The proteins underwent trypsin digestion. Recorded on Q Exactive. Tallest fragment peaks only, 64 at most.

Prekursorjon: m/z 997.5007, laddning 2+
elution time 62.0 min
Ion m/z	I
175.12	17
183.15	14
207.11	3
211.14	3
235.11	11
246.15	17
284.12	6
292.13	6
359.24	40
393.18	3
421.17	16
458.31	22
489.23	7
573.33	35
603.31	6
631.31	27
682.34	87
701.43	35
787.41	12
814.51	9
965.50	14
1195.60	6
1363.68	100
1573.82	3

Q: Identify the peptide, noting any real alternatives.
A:
1. YAGEPIPATEC[Trioxidation]LKDVLAR: highly likely, 90%

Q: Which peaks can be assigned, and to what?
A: y1 175.12; int PI-CO 183.15; a2 207.11; int PI 211.14; b2 235.11; y2 246.15; int GEP 284.12; b3 292.13; y3 359.24; a4 393.18; b4 421.17; y4 458.31; y5 573.33; a6 603.31; b6 631.31; y12^2 682.34; y6 701.43; y14^2 787.41; y7 814.51; y8 965.50; y10 1195.60; y12 1363.68; y14 1573.82

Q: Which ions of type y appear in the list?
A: y1, y2, y3, y4, y5, y6, y7, y8, y10, y12 and y14.

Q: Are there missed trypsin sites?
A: Cleavage was missed after K13, for a total of 1.

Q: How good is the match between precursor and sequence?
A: The m/z calculates to 997.4986, so the error is +2.1 ppm.

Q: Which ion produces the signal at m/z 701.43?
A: At m/z 701.43 the ion is y6, which denotes the last 6 residues (KDVLAR), charge 1+.